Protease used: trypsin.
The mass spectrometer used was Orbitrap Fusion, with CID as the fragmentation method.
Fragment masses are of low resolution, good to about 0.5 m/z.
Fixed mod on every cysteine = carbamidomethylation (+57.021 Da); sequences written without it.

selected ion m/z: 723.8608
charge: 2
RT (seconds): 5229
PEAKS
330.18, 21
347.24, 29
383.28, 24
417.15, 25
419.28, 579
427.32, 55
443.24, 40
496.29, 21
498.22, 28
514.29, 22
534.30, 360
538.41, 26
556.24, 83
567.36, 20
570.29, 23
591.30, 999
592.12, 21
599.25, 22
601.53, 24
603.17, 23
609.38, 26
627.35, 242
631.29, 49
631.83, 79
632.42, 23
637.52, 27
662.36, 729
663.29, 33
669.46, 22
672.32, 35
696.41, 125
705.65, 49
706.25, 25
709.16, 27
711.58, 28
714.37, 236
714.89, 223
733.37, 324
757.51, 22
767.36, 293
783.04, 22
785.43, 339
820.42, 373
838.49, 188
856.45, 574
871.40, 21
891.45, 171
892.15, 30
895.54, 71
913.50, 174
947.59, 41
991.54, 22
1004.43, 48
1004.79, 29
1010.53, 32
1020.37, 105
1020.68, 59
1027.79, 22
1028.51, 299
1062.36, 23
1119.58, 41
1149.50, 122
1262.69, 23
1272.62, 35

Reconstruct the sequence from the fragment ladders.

The neutral mass of the precursor (m/z 723.8608, 2+) is 1445.707 Da.

y ladder (C-terminus first), start = water + proton (19.018):
y? 419.28: +400.26 = an unread stretch
y? 534.30: +115.02 = D
y? 591.30: +57.00 = G
y? 662.36: +71.06 = A
y? 733.37: +71.01 = A
y? 820.42: +87.05 = S
y? 891.45: +71.03 = A
y? 1020.37: +128.92 = E
y? 1149.50: +129.13 = E
y? 1262.69: +113.19 = L/I
From the last y ion to the whole peptide (MH+): 184.02 = a gap that may be A + L/I, or P + S (this step gives no order)

b series, reading in from the N-terminus, initial value a proton (1.007):
b? 427.32: +426.31 = an unread stretch
b? 556.24: +128.92 = E
b? 627.35: +71.11 = A
b? 714.37: +87.02 = S
b? 785.43: +71.06 = A
b? 856.45: +71.02 = A
b? 913.50: +57.05 = G
b? 1028.51: +115.01 = D
b? 1272.62: +244.11 = a gap that may be D + E, or F + P, or L/I + M, or M(+15.99) + P (this step gives no order)
From the end of the b ladder to the whole peptide (MH+, less water): 156.08 = R

Sequence with mass gaps: <gap 184.02>LEEASAAGD<gap 244.11>R. Each L may be isoleucine.

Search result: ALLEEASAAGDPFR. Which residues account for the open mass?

184.02: AL, 184.121 by calculation
244.11: PF, 244.121 by calculation
Peptide mass: 1445.715 Da (calculated).

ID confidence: 99%
Marked peaks: 419.28 = y3 | 427.32 = b4 | 534.30 = y4 | 538.41 = b5-H2O | 556.24 = b5 | 591.30 = y5 | 592.12 = y5 isotope | 609.38 = b6-H2O | 627.35 = b6 | 631.83 = y12++ | 662.36 = y6 | 663.29 = y6 isotope | 696.41 = b7-H2O | 714.37 = b7 | 714.89 = p-H2O++ | 733.37 = y7 | 767.36 = b8-H2O | 785.43 = b8 | 820.42 = y8 | 838.49 = b9-H2O | 856.45 = b9 | 891.45 = y9 | 895.54 = b10-H2O | 913.50 = b10 | 1010.53 = b11-H2O | 1020.37 = y10 | 1028.51 = b11 | 1149.50 = y11 | 1262.69 = y12 | 1272.62 = b13